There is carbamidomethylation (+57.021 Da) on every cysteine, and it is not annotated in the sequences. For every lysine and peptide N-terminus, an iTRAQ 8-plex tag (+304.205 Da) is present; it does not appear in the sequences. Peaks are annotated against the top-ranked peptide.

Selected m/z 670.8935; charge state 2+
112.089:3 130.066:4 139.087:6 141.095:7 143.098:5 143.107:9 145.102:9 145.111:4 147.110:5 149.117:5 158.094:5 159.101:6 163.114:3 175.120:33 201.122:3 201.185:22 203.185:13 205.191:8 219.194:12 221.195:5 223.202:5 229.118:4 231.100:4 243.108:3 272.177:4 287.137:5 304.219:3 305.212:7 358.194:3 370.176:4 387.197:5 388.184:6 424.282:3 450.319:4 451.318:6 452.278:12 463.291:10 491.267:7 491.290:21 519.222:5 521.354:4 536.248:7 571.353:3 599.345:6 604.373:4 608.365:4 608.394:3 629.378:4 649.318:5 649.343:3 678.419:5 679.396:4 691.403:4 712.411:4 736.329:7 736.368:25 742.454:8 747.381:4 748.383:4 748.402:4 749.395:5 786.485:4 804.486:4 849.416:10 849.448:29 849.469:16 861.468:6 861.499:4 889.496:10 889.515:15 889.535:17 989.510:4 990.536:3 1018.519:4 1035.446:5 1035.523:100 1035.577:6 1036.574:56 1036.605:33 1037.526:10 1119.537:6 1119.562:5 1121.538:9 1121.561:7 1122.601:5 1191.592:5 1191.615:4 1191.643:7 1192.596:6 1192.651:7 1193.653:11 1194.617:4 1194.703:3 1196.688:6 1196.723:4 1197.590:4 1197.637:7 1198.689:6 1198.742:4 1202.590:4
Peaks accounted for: 158.094 (y1-NH3) | 175.120 (y1) | 305.212 (whole tag) | 424.282 (a1) | 452.278 (b1) | 571.353 (a2) | 599.345 (b2) | 629.378 (y5) | 742.454 (y6) | 889.535 (y7) | 1035.577 (b6-H2O) | 1036.574 (b6-NH3)
Sequences that fit: {"FFIQNVLR": 0.90}
Chemical formula: C57[13C]7H101N16[15N]O14
Monoisotopic mass: 1339.7919 Da
Backbone bonds with an ion: 4 of 7
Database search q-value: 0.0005
From protein: isoleucine--tRNA ligase (IARS1, A0ABI7X2A0)
Location: 702-709
Species: Felis catus
Neutral mass: 1339.772 Da

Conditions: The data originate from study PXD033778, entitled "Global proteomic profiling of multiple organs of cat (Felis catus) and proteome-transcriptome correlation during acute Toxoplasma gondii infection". The sample analysed here came from Felis catus. Digestion: trypsin. Measurements were performed with TripleTOF 5600 as the instrument.